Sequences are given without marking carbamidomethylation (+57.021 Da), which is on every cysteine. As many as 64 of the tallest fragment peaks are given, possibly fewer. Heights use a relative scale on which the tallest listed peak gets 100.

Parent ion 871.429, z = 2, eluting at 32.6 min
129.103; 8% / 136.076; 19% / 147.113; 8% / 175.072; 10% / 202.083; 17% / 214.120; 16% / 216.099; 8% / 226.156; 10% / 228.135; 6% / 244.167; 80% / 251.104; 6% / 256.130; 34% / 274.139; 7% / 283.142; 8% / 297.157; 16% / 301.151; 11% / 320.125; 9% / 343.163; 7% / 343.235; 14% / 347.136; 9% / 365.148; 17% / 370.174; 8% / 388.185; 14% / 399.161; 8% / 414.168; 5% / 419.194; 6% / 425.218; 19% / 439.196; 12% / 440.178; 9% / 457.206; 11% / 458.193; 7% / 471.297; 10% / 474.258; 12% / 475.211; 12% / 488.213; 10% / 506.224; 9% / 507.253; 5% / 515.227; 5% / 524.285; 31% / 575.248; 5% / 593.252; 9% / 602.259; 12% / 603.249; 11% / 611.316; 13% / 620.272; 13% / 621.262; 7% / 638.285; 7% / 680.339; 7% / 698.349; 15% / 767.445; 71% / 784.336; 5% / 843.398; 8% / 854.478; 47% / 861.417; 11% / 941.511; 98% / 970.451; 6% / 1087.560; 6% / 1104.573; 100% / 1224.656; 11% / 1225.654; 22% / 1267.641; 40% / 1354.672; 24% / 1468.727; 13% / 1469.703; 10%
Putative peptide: SSVNSYYSSPAQQVPK (0.99)
Chemical formula: C76H116N20O27; Calculated monoisotopic mass: 1740.8319 Da; Backbone bonds with an ion: 12 of 15; Taxon: Homo sapiens; Observed mass: 1740.843 Da; Order taken from the database: P10-Q12
Assignments: 129.103 [y1-H2O], 136.076 [Y immonium], 147.113 [y1], 175.072 [b2], 202.083 [int(NS)], 214.120 [int(VN)], 226.156 [y2-H2O], 228.135 [int(QV)], 244.167 [y2], 251.104 [int(SY)], 256.130 [b3-H2O], 274.139 [b3], 283.142 [int(SVN-H2O)], 297.157 [int(PAQ)], 301.151 [int(SVN)], 343.163 [int(SSPA)], 343.235 [y3], 347.136 [int(NSY-H2O)], 365.148 [int(NSY)], 370.174 [b4-H2O], 388.185 [b4], 414.168 [int(SYY)], 425.218 [int(PAQQ)], 457.206 [b5-H2O], 458.193 [b5-NH3], 471.297 [y4], 524.285 [int(PAQQV)], 620.272 [b6-H2O], 638.285 [b6], 767.445 [y7], 854.478 [y8], 941.511 [y9], 1104.573 [y10], 1267.641 [y11], 1354.672 [y12], 1468.727 [y13]

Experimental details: Taxonomy: Homo sapiens. Ion dissociation was performed by HCD.